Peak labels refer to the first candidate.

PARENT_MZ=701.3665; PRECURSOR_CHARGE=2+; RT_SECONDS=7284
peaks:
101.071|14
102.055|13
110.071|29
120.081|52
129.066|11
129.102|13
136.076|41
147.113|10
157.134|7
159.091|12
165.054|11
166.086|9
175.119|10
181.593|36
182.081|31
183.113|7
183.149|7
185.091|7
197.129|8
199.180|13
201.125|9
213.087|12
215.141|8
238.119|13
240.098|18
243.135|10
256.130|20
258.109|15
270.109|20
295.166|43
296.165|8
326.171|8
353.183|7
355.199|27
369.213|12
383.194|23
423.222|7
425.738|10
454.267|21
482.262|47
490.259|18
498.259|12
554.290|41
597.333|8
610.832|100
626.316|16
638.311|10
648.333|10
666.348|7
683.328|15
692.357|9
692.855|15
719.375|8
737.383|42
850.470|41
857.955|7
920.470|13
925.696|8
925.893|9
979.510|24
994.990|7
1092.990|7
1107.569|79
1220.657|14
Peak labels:
ion	m/z
y_1	182.081
y_2	295.166
y_3	423.222
y_8	920.470
b_2	197.129
b_5	482.262
b_7	666.348
b_8	737.383
b_9	850.470
b_10	979.510
b_11	1107.569
b_12	1220.657
b_7-H2O	648.333
b_8-H2O	719.375
a_5	454.267
precursor-H2O²⁺	692.357
precursor-NH3²⁺	692.855
PSA-H2O internal	238.119
PSA internal	256.130
PDG internal	270.109
GLPS internal	355.199
LPSA internal	369.213
PDGL internal	383.194
PSALE internal	498.259
PSALEQ internal	626.316
imm. Q	101.071
imm. E	102.055
imm. Y	136.076
Suggested sequence: VPDGLPSALEQLY
How sure: 98%
Theoretical neutral mass: 1400.7187 Da
Precursor mass error: -0.2 ppm
Share of listed intensity explained: 53%
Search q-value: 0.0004
Cleavage: one end was not made by the enzyme
Order not fixed by the main ion series: V1-P2, D3-L5, P6-S7

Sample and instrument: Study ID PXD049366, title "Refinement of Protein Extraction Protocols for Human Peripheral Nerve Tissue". organism=Homo sapiens. Conditions of this sample: material: sural nerve tissue, fresh frozen; extract: RIPA buffer then 8 M urea, Bullet Blender; dose: 10000 µg tissue. Protease used: trypsin. Spectra from Orbitrap Eclipse, fragmentation method HCD.